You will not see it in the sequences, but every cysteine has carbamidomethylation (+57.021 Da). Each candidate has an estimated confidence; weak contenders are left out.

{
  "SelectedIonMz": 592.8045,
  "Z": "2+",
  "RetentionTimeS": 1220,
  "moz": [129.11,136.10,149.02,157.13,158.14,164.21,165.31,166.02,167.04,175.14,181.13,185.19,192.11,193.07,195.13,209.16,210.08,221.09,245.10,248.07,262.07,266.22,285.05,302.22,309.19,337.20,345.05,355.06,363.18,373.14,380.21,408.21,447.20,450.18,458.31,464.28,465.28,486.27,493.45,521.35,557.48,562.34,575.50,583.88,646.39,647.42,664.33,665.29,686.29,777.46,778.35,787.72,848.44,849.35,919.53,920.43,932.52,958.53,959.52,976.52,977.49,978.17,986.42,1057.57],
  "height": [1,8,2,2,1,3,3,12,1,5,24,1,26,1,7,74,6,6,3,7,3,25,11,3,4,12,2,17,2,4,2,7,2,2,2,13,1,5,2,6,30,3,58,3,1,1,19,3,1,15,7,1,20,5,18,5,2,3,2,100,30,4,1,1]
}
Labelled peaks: 175.14 [y1 +R]; 262.07 [y2 +S]; 363.18 [y3 +T]; 464.28 [y4 +T]; 664.33 [y6 +AE]; 777.46 [y7 +L]; 848.44 [y8 +A]; 919.53 [y9 +A]; 976.52 [y10 +G]; 557.48 [y11++ +H]; 209.16 [b2 +AH]; 266.22 [b3 +G]; 337.20 [b4 +A]; 408.21 [b5 +A]; 521.35 [b6 +L]; 245.10 [y2-NH3]; 447.20 [y4-NH3]; 646.39 [y6-H2O]; 958.53 [y10-H2O]; 192.11 [b2-NH3]; 248.07 [b3-H2O]; 181.13 [a2]; 309.19 [a4]; 583.88 [parent-H2O++]; 465.28 [y4 iso1]; 665.29 [y6 iso1]; 778.35 [y7 iso1]; 849.35 [y8 iso1]; 920.43 [y9 iso1]; 977.49 [y10 iso1]
Potential peptides:
1. AHGAALAETTSR [high, 99%]
Mods: none; Calculated mass: 1183.5945 Da; Matched intensity: 72%; Bonds covered: 10 of 11; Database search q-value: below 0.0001; From protein: Anthranilate synthase component 1 (trpE, A0QX93); Organism: Mycolicibacterium smegmatis; Order not shown by the fragments: A7-E8

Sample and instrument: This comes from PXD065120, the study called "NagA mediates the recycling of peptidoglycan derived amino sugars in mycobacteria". The sample material stems from Mycolicibacterium smegmatis. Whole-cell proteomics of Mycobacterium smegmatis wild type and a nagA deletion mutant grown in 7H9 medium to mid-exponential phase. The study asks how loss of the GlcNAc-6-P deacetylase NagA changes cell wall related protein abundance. Cells grown in 7H9 to OD600 0.8, lysed by lysozyme, bead-beating and sonication; proteins run briefly on SDS-PAGE, in-gel trypsin digestion; nanoLC on Orbitrap Fusion, HCD, label-free. For digestion, trypsin was used. Data acquired on Orbitrap Fusion. MS2 resolution: low (0.5 m/z tolerance).